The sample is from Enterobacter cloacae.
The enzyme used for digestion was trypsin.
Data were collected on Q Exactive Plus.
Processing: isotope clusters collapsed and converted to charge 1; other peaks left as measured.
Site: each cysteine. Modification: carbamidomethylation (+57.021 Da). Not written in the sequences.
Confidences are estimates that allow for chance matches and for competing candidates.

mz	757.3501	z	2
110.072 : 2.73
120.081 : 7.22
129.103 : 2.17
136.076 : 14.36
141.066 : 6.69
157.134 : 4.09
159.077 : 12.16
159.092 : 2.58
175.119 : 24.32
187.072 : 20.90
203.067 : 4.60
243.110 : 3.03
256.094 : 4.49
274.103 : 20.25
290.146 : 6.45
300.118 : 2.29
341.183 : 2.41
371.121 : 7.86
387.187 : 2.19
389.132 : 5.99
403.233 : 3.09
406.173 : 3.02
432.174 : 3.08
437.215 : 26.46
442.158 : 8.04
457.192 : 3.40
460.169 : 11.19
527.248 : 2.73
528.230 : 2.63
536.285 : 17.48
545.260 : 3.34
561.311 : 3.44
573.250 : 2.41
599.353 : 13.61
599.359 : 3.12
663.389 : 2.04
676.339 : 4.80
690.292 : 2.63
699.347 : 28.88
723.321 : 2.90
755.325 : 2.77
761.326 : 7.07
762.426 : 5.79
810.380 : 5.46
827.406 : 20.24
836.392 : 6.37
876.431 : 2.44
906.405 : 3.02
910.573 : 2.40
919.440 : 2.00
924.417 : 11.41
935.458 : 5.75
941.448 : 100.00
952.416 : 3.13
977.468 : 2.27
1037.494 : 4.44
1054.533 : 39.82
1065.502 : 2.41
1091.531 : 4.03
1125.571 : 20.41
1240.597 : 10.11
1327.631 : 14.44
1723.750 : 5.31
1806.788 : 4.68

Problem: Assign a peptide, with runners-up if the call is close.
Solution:
* GESDAINQYVFDR [confident]

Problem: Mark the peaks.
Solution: 175.119 (y1), 290.146 (y2), 437.215 (y3), 536.285 (y4), 699.347 (y5), 827.406 (y6), 941.448 (y7), 1054.533 (y8), 1125.571 (y9), 1240.597 (y10), 1327.631 (y11), 187.072 (b2), 274.103 (b3), 389.132 (b4), 460.169 (b5), 573.250 (b6), 810.380 (y6-NH3), 924.417 (y7-NH3), 256.094 (b3-H2O), 371.121 (b4-H2O), 442.158 (b5-H2O), 159.077 (a2), 432.174 (a5), 545.260 (a6), 203.067 (int. SD), 243.110 (int. NQ), 387.187 (int. SDAI), 406.173 (int. NQY), 120.081 (imm(F)), 136.076 (imm(Y))

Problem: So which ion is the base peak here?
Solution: The ion at m/z 941.448 is y7, corresponding to the last 7 residues (NQYVFDR), charge 1+.